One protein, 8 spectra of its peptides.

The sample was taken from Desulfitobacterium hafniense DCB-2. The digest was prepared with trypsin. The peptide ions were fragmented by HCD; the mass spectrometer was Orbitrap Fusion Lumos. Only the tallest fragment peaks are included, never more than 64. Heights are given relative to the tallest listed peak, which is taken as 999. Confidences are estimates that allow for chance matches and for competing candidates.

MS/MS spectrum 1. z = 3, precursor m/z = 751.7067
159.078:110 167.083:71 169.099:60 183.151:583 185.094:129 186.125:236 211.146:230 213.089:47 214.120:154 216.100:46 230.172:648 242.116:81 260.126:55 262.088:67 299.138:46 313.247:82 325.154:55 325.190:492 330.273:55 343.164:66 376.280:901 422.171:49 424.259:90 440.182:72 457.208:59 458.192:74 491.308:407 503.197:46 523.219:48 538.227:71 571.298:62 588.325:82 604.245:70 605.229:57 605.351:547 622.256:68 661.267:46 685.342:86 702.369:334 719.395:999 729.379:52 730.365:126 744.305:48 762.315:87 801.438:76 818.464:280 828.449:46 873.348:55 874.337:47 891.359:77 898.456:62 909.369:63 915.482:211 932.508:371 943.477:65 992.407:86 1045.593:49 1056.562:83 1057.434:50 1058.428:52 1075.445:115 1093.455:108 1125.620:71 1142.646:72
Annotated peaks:
ion	m/z
y1 +K(+229.16)	376.280
y2 +D	491.308
y3 +N	605.351
y4 +N	719.395
y5 +V	818.464
y6 +N	932.508
y7 +I	1045.593
y8 +P	1142.646
b2 +TG	159.078
b3 +T	260.126
b6 +TNM(+15.99)	622.256
b9 +GTE	909.369
y3-NH3	588.325
y4-NH3	702.369
y5-NH3	801.438
y6-NH3	915.482
y8-NH3	1125.620
b3-H2O	242.116
b4-H2O	343.164
b5-H2O	457.208
b5-NH3	458.192
b6-H2O	604.245
b6-NH3	605.229
b7-H2O	661.267
b8-H2O	762.315
b9-H2O	891.359
b10-H2O	992.407
b11-H2O	1093.455
PI-CO internal	183.151
NV-CO internal	186.125
PI internal	211.146
NV internal	214.120
TN internal	216.100
NM(+15.99) internal	262.088
PIN internal	325.190
PINV internal	424.259
tag ion	230.172
Assignment: TGTTNM(+15.99)GTETTPINVNNDK(+229.16)
Est. probability: 0.99

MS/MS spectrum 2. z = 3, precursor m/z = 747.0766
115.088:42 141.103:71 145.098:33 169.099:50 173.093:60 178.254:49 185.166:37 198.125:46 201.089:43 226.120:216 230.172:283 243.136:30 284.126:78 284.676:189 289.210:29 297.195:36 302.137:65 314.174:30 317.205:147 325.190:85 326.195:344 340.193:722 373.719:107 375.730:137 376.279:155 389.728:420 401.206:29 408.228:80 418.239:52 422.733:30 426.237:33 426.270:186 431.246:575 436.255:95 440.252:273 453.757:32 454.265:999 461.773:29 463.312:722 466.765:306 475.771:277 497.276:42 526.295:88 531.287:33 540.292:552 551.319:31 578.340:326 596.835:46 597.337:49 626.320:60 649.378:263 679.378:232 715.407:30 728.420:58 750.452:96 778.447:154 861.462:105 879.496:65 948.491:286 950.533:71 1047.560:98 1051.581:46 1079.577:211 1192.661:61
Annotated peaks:
ion	m/z
y1 +K(+229.16)	376.279
y2 +S	463.312
y3 +D	578.340
y4 +A	649.378
y4²⁺	325.190
y5²⁺ +P	373.719
y6 +D	861.462
y7 +S	948.491
y8 +V	1047.560
b1 +(+229.16)-S	317.205
b2 +H	454.265
b3 +P	551.319
b4 +Q	679.378
b4²⁺	340.193
b5 +V	778.447
b5²⁺	389.728
b6 +T	879.496
b6²⁺	440.252
b7 +A	950.533
b7²⁺	475.771
b8 +E	1079.577
b8²⁺	540.292
b9 +L	1192.661
b9²⁺	596.835
y5-H2O	728.420
b2-H2O	436.255
b6-H2O²⁺	431.246
b7-H2O²⁺	466.765
b8-H2O²⁺	531.287
a1	289.210
a2	426.270
a5	750.452
a8	1051.581
PA-CO internal	141.103
TA-CO internal	145.098
PA internal	169.099
TA internal	173.093
PQ-CO internal	198.125
AE internal	201.089
PQ internal	226.120
EL internal	243.136
DPA internal	284.126
TAE internal	302.137
AEL internal	314.174
VTAE internal	401.206
PQVT internal	426.237
PQVTA internal	497.276
PQVTAE internal	626.320
tag ion	230.172
b9²⁺ 13C	597.337
Assignment: (+229.16)-SHPQVTAELVSDPADSK(+229.16)
Est. probability: 0.99

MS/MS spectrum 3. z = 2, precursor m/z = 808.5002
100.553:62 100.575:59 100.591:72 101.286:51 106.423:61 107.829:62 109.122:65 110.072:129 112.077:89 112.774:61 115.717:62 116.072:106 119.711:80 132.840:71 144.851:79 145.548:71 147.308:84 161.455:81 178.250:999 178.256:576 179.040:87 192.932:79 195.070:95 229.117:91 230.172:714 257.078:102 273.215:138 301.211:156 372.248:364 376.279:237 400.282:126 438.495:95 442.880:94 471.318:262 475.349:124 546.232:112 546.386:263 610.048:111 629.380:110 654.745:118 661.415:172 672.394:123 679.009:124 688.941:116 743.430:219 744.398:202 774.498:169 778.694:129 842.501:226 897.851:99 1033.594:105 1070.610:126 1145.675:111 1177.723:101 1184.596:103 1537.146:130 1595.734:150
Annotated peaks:
ion	m/z
y1 +K(+229.16)	376.279
y2 +V	475.349
y3 +A	546.386
y4 +D	661.415
y5 +I	774.498
y9	1145.675
b1 +(+229.16)-A	301.211
b2 +A	372.248
b3 +V	471.318
b5 +SN	672.394
b6 +A	743.430
b7 +V	842.501
b9 +ID	1070.610
a1	273.215
tag ion	230.172
Assignment: (+229.16)-AAVSNAVIDAVK(+229.16)
Est. probability: 0.99

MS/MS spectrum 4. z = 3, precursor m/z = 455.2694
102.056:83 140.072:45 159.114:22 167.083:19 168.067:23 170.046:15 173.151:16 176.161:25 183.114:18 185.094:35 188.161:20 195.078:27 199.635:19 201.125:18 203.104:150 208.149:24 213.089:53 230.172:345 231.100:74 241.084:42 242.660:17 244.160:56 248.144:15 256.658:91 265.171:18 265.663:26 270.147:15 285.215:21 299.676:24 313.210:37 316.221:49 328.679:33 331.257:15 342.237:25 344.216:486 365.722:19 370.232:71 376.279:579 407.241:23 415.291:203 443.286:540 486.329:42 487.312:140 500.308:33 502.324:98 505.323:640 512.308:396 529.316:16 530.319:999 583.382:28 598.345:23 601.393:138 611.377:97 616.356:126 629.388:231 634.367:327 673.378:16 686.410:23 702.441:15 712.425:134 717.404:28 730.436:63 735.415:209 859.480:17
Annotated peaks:
ion	m/z
y1 +K(+229.16)	376.279
y2 +Q(+0.98)	505.323
y3 +E	634.367
y4 +T	735.415
b1 +(+229.16)-N	344.216
b2 +V	443.286
b3 +S	530.319
b4 +V	629.388
b5 +T	730.436
b6 +E	859.480
y2-H2O	487.312
y3-H2O	616.356
y4-H2O	717.404
b3-H2O	512.308
b4-H2O	611.377
b5-H2O	712.425
a1	316.221
a2	415.291
a3	502.324
a4	601.393
a5	702.441
VT-H2O internal	183.114
VT internal	201.125
TE-CO internal	203.104
TE-H2O internal	213.089
TE internal	231.100
immonium E	102.056
tag ion	230.172
Assignment: (+229.16)-NVSVTEQ(+0.98)K(+229.16)
Est. probability: 0.99

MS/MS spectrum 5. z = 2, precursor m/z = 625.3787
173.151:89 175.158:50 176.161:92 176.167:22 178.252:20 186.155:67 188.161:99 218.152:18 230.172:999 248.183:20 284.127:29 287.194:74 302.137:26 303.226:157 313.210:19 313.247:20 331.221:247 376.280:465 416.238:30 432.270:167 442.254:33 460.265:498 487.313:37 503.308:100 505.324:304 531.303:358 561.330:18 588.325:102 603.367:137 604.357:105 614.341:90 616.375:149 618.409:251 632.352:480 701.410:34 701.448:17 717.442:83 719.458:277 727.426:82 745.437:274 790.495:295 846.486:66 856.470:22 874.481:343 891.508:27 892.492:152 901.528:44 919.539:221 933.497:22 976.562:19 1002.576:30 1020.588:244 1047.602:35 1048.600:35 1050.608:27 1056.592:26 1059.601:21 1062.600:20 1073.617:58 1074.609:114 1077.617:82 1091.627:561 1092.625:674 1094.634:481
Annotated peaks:
ion	m/z
y1 +K(+229.16)	376.280
y2 +Q(+0.98)	505.324
y3 +L	618.409
y4 +T	719.458
y5 +A	790.495
y6 +E	919.539
b1 +(+229.16)-T	331.221
b2 +E	460.265
b3 +A	531.303
b4 +T	632.352
b5 +L	745.437
b6 +Q(+0.98)	874.481
y2-H2O	487.313
y4-H2O	701.448
y6-H2O	901.528
b2-H2O	442.254
b4-H2O	614.341
b5-H2O	727.426
b6-H2O	856.470
a1	303.226
a2	432.270
a3	503.308
a4	604.357
a5	717.442
a6	846.486
parent-H2O²⁺	616.375
EAT-H2O internal	284.127
EAT internal	302.137
tag ion	230.172
Assignment: (+229.16)-TEATLQ(+0.98)K(+229.16)
Est. probability: 0.99

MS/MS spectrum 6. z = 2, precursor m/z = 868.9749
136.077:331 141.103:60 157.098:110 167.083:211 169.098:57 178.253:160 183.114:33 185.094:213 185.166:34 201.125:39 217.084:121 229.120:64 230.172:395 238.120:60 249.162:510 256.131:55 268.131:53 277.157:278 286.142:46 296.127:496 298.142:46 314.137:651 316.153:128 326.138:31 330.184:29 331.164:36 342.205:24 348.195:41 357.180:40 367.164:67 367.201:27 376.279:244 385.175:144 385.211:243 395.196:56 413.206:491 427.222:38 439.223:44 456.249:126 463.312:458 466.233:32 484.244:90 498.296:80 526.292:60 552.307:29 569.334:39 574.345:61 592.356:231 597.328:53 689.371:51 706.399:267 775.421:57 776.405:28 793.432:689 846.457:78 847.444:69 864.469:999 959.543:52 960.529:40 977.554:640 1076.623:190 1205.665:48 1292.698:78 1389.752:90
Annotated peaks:
ion	m/z
y1 +K(+229.16)	376.279
y2 +S	463.312
y3 +E	592.356
y4 +N	706.399
y5 +S	793.432
y6 +A	864.469
y7 +I	977.554
y8 +V	1076.623
y9 +E	1205.665
y10 +S	1292.698
y11 +P	1389.752
b2 +LY	277.157
b3 +A	348.195
y3-H2O	574.345
y4-NH3	689.371
y5-H2O	775.421
y5-NH3	776.405
y6-H2O	846.457
y6-NH3	847.444
y7-H2O	959.543
y7-NH3	960.529
b3-H2O	330.184
a2	249.162
AP-CO internal	141.103
PS-CO internal	157.098
PS-H2O internal	167.083
AP internal	169.098
PS internal	185.094
EV-CO internal	201.125
SE internal	217.084
EV internal	229.120
APS-H2O internal	238.120
APS internal	256.131
PSE-H2O internal	296.127
SEV-H2O internal	298.142
PSE internal	314.137
SEV internal	316.153
EVI internal	342.205
APSE internal	385.175
PSEV internal	413.206
PSEVI internal	526.292
PSEVIA internal	597.328
immonium Y	136.077
tag ion	230.172
Assignment: LYAPSEVIASNESK(+229.16)
Est. probability: 0.99

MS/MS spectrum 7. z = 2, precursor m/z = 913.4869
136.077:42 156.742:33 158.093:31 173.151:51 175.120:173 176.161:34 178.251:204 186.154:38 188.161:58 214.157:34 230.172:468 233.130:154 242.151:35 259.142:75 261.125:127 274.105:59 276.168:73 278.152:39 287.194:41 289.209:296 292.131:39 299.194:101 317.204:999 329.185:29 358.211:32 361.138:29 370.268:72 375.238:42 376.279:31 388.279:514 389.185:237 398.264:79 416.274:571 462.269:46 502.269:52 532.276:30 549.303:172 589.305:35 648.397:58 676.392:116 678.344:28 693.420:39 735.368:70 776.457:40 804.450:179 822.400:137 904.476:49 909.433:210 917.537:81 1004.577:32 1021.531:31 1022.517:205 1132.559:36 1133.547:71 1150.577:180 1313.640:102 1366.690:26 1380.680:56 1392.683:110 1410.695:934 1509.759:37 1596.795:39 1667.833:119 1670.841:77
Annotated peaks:
ion	m/z
y1 +R	175.120
y2 +T	276.168
y3 +V	375.238
y4 +S	462.269
y5 +S	549.303
y6 +Q(+0.98)	678.344
y7 +G	735.368
y8 +S	822.400
y9 +S	909.433
y10 +L	1022.517
y11 +Q	1150.577
y12 +Y	1313.640
y13 +P	1410.695
y14 +V	1509.759
b1 +(+229.16)-S	317.204
b2 +V	416.274
b4 +PY	676.392
b5 +Q	804.450
b6 +L	917.537
b7 +S	1004.577
y1-NH3	158.093
y2-NH3	259.142
y3-NH3	358.211
y5-NH3	532.276
y11-H2O	1132.559
y11-NH3	1133.547
y13-H2O	1392.683
b2-H2O	398.264
a1	289.209
a2	388.279
a4	648.397
a5	776.457
parent-H2O²⁺	904.476
QL-CO internal	214.157
PY-CO internal	233.130
QL internal	242.151
PY internal	261.125
SGQ(+0.98) internal	274.105
YQ internal	292.131
QLS internal	329.185
SSGQ(+0.98) internal	361.138
PYQ internal	389.185
PYQL internal	502.269
PYQLS internal	589.305
immonium Y	136.077
tag ion	230.172
Assignment: (+229.16)-SVPYQLSSGQ(+0.98)SSVTR
Est. probability: 0.99

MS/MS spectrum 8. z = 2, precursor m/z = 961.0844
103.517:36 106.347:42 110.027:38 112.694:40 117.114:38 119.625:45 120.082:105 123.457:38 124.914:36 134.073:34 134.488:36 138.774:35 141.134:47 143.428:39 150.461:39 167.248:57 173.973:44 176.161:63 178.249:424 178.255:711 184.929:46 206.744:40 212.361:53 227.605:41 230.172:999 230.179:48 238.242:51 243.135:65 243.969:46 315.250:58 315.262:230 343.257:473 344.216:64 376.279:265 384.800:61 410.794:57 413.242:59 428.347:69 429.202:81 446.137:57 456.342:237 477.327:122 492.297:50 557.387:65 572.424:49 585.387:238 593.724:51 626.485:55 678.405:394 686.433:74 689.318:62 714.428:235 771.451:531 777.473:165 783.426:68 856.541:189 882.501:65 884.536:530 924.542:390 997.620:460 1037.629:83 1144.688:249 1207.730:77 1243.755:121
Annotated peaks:
ion	m/z
y1 +K(+229.16)	376.279
y2 +T	477.327
y4 +SN	678.405
y5 +V	777.473
y6 +F	924.542
y7 +I	1037.629
y9 +GL	1207.730
b1 +(+229.16)-L	343.257
b2 +L	456.342
b3 +E	585.387
b4 +E	714.428
b5 +G	771.451
b6 +L	884.536
b7 +I	997.620
b8 +F	1144.688
b9 +V	1243.755
a1	315.262
a2	428.347
a3	557.387
a4	686.433
a6	856.541
LE internal	243.135
EGLI internal	413.242
LEEG internal	429.202
immonium F	120.082
tag ion	230.172
Assignment: (+229.16)-LLEEGLIFVSNTK(+229.16)
Est. probability: 0.99

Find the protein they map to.
Putative cell wall binding repeat 2-containing protein (Dhaf_4483, B8FWI6).

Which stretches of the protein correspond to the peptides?
AAVSNAVIDAVK (291-302), TEATLQK (359-365), NVSVTEQK (389-396), LLEEGLIFVSNTK (544-556), SHPQVTAELVSDPADSK (567-583), LYAPSEVIASNESK (631-644), SVPYQLSSGQSSVTR (689-703), TGTTNMGTETTPINVNNDK (819-837).

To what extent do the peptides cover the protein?
9% (105 of 1135 residues).